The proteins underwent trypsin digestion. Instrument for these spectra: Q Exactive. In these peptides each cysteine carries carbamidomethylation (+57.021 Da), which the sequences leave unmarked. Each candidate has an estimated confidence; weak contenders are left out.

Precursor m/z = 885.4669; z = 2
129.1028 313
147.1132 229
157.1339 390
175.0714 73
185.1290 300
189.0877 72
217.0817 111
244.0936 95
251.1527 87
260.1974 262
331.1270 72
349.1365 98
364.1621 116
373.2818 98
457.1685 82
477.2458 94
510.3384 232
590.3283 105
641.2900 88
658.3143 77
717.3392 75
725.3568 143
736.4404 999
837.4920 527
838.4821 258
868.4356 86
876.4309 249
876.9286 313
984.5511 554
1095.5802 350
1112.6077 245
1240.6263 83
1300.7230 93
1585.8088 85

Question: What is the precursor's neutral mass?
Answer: 1768.919 Da, i.e. (m/z − 1.00728) × 2.

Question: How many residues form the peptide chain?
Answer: A total of 16 residues.

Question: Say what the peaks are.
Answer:
  147.11 y1 +K
  260.20 y2 +L
  373.28 y3 +I
  510.34 y4 +H
  736.44 y6 +PE
  837.49 y7 +T
  984.55 y8 +F
  1112.61 y9 +Q
  1585.81 y14
  185.13 b2 +AL
  658.31 b7
  129.10 y1-H2O
  1095.58 y9-NH3
  641.29 b7-NH3
  157.13 a2
  175.07 internal SS
  251.15 internal HI
  364.16 internal PEH
  477.25 internal PEHI
  590.33 internal PEHIL

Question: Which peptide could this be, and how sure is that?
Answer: ALSSGNQQFTPEHILK (almost certain, 99%)

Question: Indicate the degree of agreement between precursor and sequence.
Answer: That is an error of +4.8 ppm, since the calculated m/z is 885.4627.

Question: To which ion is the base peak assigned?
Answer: The signal at m/z 736.4404 corresponds to y6, namely the last 6 residues (PEHILK), charge 1+.